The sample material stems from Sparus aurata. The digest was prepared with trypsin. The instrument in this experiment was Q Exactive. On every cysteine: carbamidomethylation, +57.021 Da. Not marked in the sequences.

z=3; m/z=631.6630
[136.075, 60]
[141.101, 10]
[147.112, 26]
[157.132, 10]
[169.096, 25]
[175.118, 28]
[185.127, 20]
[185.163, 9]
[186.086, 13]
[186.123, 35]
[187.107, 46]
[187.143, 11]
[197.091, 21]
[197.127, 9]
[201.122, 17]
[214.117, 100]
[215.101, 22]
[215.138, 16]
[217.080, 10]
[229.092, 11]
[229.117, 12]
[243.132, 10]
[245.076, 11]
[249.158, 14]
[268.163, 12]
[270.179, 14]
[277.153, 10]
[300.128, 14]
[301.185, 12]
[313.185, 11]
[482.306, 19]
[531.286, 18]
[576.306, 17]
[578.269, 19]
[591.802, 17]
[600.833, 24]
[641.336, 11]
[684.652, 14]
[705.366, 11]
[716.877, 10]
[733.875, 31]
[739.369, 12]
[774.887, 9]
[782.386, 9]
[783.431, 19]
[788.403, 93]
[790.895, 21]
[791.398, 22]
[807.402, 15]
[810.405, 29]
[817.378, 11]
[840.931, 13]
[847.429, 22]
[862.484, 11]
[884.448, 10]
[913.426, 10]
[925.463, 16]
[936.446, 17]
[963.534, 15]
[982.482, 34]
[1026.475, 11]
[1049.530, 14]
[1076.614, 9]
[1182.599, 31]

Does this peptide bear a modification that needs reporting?
Negative.

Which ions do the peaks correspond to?
175.118,y1
578.269,y6
788.403,y8
925.463,y9
982.482,y10
1182.599,y12
591.802,y12^2
641.336,y13^2
705.366,y15^2
733.875,y16^2
790.895,y17^2
214.117,b2
313.185,b3
782.386,y17-NH3^2
197.091,b2-NH3
186.123,a2
186.086,int GGA
229.092,int NGG
268.163,int PIG
300.128,int NGGA
791.398,y17^2 isotope

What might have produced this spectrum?
* VNVNGGAVSLGHPIGMSGAR, 99%

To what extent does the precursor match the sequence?
The calculated m/z equals 631.6635; accordingly, the error equals -0.8 ppm.

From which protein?
acetyl-CoA C-acetyltransferase (ACAT1, A0A671W9A2), residues 368 to 387.